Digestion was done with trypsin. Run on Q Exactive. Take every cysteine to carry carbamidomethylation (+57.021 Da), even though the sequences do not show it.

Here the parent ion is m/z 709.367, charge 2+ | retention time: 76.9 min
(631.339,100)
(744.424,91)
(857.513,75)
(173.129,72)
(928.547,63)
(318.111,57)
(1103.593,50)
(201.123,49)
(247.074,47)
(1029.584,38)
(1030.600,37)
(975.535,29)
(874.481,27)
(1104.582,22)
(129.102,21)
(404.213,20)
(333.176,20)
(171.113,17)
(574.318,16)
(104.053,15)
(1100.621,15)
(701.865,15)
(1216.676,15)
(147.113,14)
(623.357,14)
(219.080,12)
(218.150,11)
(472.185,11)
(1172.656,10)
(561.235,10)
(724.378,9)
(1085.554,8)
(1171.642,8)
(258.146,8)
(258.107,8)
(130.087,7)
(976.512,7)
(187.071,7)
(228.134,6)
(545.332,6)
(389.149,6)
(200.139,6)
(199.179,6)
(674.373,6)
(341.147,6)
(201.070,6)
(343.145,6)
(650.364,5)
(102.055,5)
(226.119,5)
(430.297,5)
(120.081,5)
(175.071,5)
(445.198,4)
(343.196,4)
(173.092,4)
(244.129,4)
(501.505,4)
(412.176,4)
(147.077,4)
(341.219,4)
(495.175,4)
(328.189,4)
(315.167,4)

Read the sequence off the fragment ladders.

The 2+ precursor ion, m/z 709.367, has neutral mass 1416.719 Da.

Start at 19.018 (water plus a proton) and follow the y series from the C-terminus:
y1 147.113: +128.095 = K
y? 333.176: +186.063 = maybe W, or A + D, or E + G; order not shown
y? 404.213: +71.037 = A
y? 574.318: +170.105 = maybe A + V, or G + L/I; order not shown
y? 631.339: +57.021 = G
y? 744.424: +113.085 = L/I
y? 857.513: +113.089 = L/I
y? 928.547: +71.034 = A
y? 1029.584: +101.037 = T
y? 1100.621: +71.037 = A
Difference between MH+ and the last y ion: 317.11 = maybe M + W; order not shown

The b series goes from the N-terminus, and its starting value is a proton (1.007):
b2 247.074: +246.067 = maybe D + M; order not shown
b3 318.111: +71.037 = A
b4 389.149: +71.038 = A
b6 561.235: +172.086 = maybe A + T; order not shown
b? 1085.554: +524.319 = an unresolved gap
Last b ion to MH+ minus water: 314.16 = maybe K + W; order not shown

What the steps support is [gap 246.067]AATALLG[gap 170.105]A[gap 186.063]K; they leave the rest open. L is written for L/I.

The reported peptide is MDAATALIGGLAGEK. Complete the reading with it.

MD weighs 246.067, for the gap of 246.067.
GL weighs 170.106, for the gap of 170.105.
GE weighs 186.064, for the gap of 186.063.
Whole peptide: calculated 1416.728 Da, measured 1416.719.

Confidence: highly likely
Explained peaks: y1 = 147.11 | y3 = 333.18 | y4 = 404.21 | y6 = 574.32 | y7 = 631.34 | y8 = 744.42 | y9 = 857.51 | y10 = 928.55 | y11 = 1029.58 | y12 = 1100.62 | b2 = 247.07 | b3 = 318.11 | b4 = 389.15 | b6 = 561.24 | b12 = 1085.55 | y1-H2O = 129.10 | y1-NH3 = 130.09 | y2-H2O = 258.15 | y3-H2O = 315.17 | b5-H2O = 472.19 | a2 = 219.08 | internal IG = 171.11 | internal AT = 173.09 | internal DA = 187.07 | internal AAT-H2O = 226.12 | internal IGG = 228.13 | internal AAT = 244.13 | internal DAA = 258.11 | internal LIGG = 341.22 | immonium E = 102.06 | immonium M = 104.05